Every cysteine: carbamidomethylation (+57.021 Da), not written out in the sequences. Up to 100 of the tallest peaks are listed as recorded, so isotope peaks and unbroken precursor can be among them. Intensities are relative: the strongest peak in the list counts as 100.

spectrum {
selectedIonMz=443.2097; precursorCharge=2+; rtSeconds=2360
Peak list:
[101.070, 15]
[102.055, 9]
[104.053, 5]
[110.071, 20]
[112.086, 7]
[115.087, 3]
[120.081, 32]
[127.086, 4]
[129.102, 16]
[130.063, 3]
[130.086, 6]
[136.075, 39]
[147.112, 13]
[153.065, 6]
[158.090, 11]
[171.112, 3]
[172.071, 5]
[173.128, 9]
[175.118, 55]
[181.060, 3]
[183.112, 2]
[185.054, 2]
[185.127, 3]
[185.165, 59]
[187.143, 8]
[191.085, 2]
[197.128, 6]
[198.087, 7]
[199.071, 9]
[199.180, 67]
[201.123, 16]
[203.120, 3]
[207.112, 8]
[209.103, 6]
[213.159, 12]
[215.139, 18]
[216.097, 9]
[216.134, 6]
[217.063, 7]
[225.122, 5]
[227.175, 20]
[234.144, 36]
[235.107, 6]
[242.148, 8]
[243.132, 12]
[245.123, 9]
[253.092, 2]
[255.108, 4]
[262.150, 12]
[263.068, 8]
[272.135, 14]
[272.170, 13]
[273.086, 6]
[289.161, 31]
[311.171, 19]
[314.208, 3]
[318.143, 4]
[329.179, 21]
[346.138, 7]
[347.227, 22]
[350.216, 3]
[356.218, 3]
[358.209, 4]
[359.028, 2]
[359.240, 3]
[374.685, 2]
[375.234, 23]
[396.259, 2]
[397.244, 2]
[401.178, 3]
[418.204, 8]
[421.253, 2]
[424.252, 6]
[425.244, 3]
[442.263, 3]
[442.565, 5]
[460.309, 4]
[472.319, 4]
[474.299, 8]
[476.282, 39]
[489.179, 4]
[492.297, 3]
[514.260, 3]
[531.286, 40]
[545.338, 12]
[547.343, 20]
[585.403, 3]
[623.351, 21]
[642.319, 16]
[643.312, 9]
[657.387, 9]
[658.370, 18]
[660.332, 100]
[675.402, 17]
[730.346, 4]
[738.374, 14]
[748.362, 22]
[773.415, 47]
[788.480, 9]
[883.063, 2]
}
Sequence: M[Oxidation]DFTLSR
Confidence: 0.99
Chemical formula: C37H60N10O13S
Share of listed intensity explained: 20%
Bonds covered: 6 of 6
Protein: Cyclohex-1-ene-1-carbonyl-CoA dehydrogenase (HMPREF9195_00088, A0AA87THK4)
Observed mass: 884.405 Da
Matched peaks: y1 175.118; y4 476.282; Imm-F 120.081; y3 375.234; y5 623.351; y6 738.374; y2 262.150; y1-NH3 158.090; b2-CH4SO 199.071; y2-NH3 245.123; b2 263.068; Imm-R-NH3 112.086; b3-CH4SO 346.138; Imm-M 104.053; y3-NH3 358.209
Likely co-fragmented peptide: ILELENR [z=2] - b2 227.175; y2 289.161; b3 356.218; y3 418.204; y4 531.286; y5 660.332; y6 773.415

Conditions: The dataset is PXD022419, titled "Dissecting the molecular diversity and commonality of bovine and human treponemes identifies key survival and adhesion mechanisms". The sample: material: cell pellet. Proteolysis was carried out with trypsin. The spectra were recorded on Q Exactive.